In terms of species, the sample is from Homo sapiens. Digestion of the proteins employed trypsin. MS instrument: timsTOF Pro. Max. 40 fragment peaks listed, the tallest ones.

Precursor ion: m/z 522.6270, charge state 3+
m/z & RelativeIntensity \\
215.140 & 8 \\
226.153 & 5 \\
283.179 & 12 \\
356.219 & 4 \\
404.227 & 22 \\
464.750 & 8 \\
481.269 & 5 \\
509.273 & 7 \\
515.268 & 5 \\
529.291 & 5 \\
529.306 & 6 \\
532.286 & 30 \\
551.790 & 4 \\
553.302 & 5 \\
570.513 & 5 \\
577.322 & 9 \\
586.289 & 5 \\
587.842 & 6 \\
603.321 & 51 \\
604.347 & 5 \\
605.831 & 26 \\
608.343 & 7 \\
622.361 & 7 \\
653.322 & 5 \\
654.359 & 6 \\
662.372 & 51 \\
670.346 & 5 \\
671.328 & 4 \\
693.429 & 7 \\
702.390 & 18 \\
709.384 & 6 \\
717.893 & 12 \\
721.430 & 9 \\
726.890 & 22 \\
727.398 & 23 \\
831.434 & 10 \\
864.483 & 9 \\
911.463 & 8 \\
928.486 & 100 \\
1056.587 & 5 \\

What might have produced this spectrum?
LELGPKPEVAQQTR, 99%

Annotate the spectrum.
215.140 [a2+] | 283.179 [GPK internal] | 356.219 [b3+] | 404.227 [y3+] | 464.750 [y8++] | 532.286 [y4+] | 577.322 [y10++] | 586.289 [y5-NH3+] | 603.321 [y5+] | 605.831 [y11++] | 622.361 [PKPEVA internal] | 653.322 [PEVAQQ internal] | 662.372 [y12++] | 702.390 [y6+] | 717.893 [y13-H2O++] | 726.890 [y13++] | 727.398 [y13++ iso1] | 831.434 [y7+] | 864.483 [b8+] | 911.463 [y8-NH3+] | 928.486 [y8+] | 1056.587 [y9+]

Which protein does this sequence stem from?
Coatomer subunit alpha (COPA, P53621), residues 1129 to 1142.

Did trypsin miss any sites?
There are none.

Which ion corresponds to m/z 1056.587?
You are looking at y9+ at m/z 1056.587, which corresponds to the last 9 residues (KPEVAQQTR), charge 1+.

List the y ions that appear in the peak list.
y3, y4, y5, y6, y7, y8, y9, y10, y11, y12 and y13.